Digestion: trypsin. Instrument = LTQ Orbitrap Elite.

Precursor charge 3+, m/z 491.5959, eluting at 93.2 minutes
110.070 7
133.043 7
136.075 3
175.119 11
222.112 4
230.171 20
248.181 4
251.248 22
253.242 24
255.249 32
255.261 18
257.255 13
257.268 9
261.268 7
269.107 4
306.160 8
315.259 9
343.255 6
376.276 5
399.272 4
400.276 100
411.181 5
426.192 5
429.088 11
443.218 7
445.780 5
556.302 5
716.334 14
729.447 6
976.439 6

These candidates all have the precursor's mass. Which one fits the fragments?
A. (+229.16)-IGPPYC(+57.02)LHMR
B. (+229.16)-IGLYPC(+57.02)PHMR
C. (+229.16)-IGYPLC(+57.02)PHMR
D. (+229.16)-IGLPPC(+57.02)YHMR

A, sequence (+229.16)-IGPPYC(+57.02)LHMR. The number of matched b and y ions is 8 for A, 6 for B, 6 for C and 6 for D.

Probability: 99%
Peak labels: 175.12: y1, 306.16: y2, 443.22: y3, 222.11: y3^2+, 556.30: y4, 716.33: y5, 343.26: b1, 400.28: b2, 426.19: y3-NH3, 315.26: a1, 269.11: int HM, 411.18: int C(+57.02)LH, 110.07: H immonium, 133.04: C(cam) immonium, 136.08: Y immonium, 230.17: tag ion